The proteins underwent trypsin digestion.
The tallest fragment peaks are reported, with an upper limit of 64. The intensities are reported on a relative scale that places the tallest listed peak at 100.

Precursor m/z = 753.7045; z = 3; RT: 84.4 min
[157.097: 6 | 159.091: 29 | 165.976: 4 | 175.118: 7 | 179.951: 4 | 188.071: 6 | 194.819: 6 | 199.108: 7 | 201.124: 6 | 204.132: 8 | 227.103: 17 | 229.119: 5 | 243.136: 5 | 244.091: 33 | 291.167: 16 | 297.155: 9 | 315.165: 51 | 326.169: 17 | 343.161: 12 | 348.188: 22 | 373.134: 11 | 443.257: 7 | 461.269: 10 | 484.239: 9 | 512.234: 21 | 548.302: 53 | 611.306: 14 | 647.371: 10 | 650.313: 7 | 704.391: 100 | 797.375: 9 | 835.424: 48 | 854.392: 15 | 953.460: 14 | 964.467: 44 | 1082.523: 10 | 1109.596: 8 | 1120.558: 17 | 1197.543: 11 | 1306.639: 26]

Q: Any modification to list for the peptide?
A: No reportable modification.

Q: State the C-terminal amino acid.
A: Lysine, K.

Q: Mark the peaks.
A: y2 +GK (204.132); y3 +S (291.167); y4 +G (348.188); y5 +L (461.269); y6 +S (548.302); y7 +V (647.371); y8 +G (704.391); y9 +M (835.424); y10 +E (964.467); y12 +GV (1120.558); y13 +W (1306.639); b3 +GEG (244.091); b4 +V (343.161); b9 (854.392); b10 +V (953.460); y5-H2O (443.257); b7-H2O (650.313); a4 (315.165); GV internal (157.097); PE-CO internal (199.108); SL internal (201.124); PE internal (227.103); EV internal (229.119); VPE internal (326.169); PEVGE internal (512.234); PEVGEV internal (611.306); imm. W (159.091)

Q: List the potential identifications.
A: GEGVPEVGEVWGVEMGVSLGSGK
Confidence: almost certain, 99%
Competing matches: none

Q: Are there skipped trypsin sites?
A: It has none.

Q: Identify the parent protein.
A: Curved DNA-binding protein (SMACR_01860, A0A8S8ZYR5), residues 236 to 258.